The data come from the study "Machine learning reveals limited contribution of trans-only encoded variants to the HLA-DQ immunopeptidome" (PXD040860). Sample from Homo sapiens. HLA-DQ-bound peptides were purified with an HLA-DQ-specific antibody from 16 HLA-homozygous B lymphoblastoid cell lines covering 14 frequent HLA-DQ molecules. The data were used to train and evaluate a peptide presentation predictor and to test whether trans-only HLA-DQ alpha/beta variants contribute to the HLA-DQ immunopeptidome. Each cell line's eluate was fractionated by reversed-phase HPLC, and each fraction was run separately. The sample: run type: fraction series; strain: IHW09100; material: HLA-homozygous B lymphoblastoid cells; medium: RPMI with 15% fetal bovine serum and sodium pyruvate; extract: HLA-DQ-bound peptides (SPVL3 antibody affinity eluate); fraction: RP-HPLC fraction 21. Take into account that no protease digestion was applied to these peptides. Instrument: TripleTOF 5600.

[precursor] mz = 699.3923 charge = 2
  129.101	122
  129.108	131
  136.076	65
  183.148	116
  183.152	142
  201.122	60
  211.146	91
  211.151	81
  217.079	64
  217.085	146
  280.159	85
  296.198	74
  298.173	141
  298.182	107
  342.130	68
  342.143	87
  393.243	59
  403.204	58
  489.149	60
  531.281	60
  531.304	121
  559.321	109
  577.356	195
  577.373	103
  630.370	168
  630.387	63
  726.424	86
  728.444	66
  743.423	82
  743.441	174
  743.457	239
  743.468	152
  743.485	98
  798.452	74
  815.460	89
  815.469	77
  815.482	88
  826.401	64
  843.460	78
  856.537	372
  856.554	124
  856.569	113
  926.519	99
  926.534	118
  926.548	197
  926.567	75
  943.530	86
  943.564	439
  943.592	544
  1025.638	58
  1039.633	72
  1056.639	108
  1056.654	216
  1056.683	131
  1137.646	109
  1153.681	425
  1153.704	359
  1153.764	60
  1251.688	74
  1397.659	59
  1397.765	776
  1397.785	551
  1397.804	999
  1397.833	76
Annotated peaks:
531.30: y4
630.37: y5
743.46: y6
856.54: y7
943.56: y8
1056.65: y9
1153.70: y10
577.36: y10^2
342.13: b3
1137.65: b10
1251.69: b11
129.10: y1-18
726.42: y6-17
926.55: y8-17
1039.63: y9-17
217.08: a2
1397.79: precursor
298.17: PLS internal
Peptide matches:
* DEPLSILVRNNK | 0.99
Molecular formula: C60H104N18O20
Calculated monoisotopic mass: 1396.7674 Da
Precursor mass error: +1.9 ppm
Intensity explained: 35%
Bonds covered: 9 of 11
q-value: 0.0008
Protein: Ubiquitin-like protein ISG15 (ISG15, P05161)
Species: Homo sapiens
Precursor neutral mass: 1396.770 Da
Residues whose order the peaks leave open: D1-E2, R9-N10